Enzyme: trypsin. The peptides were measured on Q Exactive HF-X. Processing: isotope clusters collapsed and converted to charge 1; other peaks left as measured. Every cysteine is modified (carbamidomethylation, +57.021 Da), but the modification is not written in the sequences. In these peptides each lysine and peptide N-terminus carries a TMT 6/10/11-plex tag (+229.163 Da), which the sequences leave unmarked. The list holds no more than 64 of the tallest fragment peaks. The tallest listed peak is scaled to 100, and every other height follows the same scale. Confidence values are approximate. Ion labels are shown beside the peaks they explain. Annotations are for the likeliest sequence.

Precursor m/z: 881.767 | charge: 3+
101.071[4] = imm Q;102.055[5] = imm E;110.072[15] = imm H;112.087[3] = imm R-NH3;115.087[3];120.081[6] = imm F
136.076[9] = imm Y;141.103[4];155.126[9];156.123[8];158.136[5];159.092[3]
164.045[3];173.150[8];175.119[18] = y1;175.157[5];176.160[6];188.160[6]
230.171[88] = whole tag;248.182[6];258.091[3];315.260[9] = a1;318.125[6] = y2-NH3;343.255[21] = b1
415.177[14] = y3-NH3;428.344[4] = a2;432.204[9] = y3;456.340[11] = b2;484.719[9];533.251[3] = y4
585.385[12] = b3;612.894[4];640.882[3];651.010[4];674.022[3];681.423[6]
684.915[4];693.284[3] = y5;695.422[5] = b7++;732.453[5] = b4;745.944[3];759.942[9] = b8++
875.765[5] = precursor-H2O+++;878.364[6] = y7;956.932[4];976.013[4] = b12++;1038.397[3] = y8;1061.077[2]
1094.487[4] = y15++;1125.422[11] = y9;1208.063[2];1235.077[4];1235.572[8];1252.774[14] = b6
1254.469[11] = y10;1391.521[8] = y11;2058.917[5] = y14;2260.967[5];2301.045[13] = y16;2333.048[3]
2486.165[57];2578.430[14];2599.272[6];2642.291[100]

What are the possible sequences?
LIEFYKHESCGQCTPCR
Probability: 0.99

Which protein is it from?
NADH dehydrogenase [ubiquinone] flavoprotein 1, mitochondrial (NDUFV1, P49821), residues 370 to 386.

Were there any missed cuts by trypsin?
Missed cleavages: 1; C-terminal to K6.

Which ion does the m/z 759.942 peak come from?
mz=759.942; ion=b8++; description=the first 8 residues (LIEFYKHE), charge 2+